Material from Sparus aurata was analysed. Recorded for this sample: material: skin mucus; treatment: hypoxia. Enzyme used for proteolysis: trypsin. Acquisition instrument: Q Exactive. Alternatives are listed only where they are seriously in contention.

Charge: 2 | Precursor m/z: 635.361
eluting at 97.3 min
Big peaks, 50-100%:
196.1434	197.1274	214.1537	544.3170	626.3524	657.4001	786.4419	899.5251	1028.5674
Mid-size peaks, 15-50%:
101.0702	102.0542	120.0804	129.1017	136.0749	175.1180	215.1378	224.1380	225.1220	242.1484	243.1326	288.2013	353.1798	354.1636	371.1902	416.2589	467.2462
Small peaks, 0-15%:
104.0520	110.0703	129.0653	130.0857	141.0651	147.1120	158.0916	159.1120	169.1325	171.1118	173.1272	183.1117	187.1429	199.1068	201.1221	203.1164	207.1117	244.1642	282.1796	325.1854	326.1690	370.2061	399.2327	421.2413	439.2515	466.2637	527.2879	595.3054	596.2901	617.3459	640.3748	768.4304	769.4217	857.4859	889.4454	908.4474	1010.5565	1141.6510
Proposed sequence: QLELELQQLR 99%
Calculated mass: 1268.7089 Da; Share of listed intensity explained: 74%; Cleavages seen: 9 of 9; Species: Sparus aurata; Observed mass: 1268.707 Da
Ions assigned: 101.0702 a1, 102.0542 immonium E, 158.0916 y1-NH3, 175.1180 y1, 214.1537 a2, 215.1378 internal-LE-CO, 224.1380 b2-H2O, 225.1220 b2-NH3, 242.1484 b2, 243.1326 internal-LE, 288.2013 y2, 353.1798 b3-H2O, 354.1636 b3-NH3, 370.2061 internal-LQQ, 371.1902 b3, 399.2327 y3-NH3, 416.2589 y3, 466.2637 b4-H2O, 467.2462 b4-NH3, 527.2879 y4-NH3, 544.3170 y4, 595.3054 b5-H2O, 596.2901 b5-NH3, 626.3524 precursor-H2O^2, 640.3748 y5-NH3, 657.4001 y5, 768.4304 y6-H2O, 769.4217 y6-NH3, 786.4419 y6, 899.5251 y7, 1010.5565 y8-H2O, 1028.5674 y8, 1141.6510 y9